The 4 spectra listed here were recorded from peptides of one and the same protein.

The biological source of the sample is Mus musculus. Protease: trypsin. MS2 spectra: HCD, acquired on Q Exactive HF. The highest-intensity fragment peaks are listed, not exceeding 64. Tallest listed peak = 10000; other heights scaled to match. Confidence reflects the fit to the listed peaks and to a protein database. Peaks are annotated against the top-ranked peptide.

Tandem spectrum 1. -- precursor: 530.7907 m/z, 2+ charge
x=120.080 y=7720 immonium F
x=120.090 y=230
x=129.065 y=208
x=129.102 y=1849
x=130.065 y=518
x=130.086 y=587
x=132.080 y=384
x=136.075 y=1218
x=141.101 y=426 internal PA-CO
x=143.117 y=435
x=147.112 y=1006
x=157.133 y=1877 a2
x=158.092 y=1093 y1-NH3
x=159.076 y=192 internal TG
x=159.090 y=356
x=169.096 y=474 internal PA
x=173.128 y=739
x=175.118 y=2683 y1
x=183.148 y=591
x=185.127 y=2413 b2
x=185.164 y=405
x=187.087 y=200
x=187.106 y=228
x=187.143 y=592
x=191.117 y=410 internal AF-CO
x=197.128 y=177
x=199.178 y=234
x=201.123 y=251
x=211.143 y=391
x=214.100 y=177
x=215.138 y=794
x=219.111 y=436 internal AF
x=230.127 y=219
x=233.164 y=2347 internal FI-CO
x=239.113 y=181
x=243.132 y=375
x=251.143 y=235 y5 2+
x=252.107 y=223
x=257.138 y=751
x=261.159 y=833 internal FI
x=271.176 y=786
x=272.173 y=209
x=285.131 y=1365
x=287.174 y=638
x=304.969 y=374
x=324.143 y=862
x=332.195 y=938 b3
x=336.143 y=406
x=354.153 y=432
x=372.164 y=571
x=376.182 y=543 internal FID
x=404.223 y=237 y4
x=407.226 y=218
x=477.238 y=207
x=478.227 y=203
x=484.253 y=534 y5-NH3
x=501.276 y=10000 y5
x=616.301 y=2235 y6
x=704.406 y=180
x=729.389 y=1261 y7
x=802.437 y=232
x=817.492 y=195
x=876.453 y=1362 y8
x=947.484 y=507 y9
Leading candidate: LAFIDPATGR 99%

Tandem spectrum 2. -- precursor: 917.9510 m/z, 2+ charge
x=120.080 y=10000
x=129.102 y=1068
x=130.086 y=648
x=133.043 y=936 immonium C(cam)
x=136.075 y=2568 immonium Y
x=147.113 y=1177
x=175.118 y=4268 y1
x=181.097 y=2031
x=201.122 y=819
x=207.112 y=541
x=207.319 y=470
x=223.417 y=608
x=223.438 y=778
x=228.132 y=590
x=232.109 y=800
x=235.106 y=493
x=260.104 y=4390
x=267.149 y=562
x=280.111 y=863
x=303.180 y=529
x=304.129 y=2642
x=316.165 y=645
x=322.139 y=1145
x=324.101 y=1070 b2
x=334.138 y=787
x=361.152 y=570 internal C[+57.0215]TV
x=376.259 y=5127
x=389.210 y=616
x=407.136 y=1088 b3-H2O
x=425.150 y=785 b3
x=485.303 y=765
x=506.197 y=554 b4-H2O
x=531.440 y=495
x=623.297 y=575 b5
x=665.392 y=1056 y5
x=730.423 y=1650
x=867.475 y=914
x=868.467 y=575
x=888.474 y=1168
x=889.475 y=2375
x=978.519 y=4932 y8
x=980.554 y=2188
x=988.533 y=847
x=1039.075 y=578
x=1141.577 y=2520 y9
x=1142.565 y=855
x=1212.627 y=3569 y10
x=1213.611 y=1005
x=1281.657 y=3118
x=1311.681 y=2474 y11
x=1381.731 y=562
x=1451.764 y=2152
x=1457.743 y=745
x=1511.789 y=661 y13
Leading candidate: YC[+57.0215]TVVAYPTDLYTIR 99%

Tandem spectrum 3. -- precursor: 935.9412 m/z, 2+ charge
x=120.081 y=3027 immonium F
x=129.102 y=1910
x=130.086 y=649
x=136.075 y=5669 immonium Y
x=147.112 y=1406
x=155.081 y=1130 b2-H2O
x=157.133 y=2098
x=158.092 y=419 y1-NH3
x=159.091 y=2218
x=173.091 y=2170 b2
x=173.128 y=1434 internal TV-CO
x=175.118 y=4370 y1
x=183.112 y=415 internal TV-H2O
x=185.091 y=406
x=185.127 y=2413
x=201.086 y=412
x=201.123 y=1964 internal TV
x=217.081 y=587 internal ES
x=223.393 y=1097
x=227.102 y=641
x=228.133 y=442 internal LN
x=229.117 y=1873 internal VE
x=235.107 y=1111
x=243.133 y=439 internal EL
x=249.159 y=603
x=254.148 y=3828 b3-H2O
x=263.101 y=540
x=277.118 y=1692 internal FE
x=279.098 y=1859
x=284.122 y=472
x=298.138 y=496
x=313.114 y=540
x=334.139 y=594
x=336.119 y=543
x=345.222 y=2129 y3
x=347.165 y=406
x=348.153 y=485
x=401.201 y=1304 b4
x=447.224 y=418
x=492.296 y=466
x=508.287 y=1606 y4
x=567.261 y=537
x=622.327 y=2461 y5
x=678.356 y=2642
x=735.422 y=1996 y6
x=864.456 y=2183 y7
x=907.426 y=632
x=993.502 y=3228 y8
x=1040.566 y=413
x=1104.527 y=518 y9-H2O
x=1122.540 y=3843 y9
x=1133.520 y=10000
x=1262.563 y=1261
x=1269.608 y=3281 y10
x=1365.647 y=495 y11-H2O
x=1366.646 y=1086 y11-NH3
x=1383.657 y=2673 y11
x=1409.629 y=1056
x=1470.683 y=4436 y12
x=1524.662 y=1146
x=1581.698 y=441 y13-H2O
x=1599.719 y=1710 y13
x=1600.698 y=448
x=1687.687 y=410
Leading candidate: ATVESNFEEELNYGLR 99%
Likely co-fragmented peptide: ALYDFEPENDGELGFR (2+), giving 185.13 (b2), 678.36 (y6), 907.43 (y8), 1133.52 (y10), 1262.56 (y11), 1409.63 (y12), 1524.66 (y13)

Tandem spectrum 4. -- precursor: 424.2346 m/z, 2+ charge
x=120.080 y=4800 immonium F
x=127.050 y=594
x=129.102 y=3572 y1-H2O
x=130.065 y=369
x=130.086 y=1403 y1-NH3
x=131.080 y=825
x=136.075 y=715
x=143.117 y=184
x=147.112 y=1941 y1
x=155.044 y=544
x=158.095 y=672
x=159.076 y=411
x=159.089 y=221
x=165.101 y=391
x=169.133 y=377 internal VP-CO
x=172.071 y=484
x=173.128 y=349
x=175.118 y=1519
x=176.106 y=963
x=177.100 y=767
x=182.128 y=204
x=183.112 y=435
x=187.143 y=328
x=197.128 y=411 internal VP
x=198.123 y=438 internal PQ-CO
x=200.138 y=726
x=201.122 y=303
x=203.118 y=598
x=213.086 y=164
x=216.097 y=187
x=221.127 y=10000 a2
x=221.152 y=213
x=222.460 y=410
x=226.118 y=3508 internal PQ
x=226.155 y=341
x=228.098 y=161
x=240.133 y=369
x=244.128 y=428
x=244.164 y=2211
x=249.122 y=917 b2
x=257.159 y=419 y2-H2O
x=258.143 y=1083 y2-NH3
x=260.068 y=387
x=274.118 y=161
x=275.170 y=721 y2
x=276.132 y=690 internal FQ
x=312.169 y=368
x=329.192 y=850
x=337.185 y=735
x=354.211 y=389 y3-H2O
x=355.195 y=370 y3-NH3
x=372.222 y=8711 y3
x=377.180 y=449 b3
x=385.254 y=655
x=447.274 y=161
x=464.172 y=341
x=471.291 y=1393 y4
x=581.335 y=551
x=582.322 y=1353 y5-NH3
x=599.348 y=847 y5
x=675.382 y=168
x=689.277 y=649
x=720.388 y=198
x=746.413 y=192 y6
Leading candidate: TFQVPQK 99%

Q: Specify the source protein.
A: Bromodomain and WD repeat-containing protein 1 (Brwd1, Q921C3).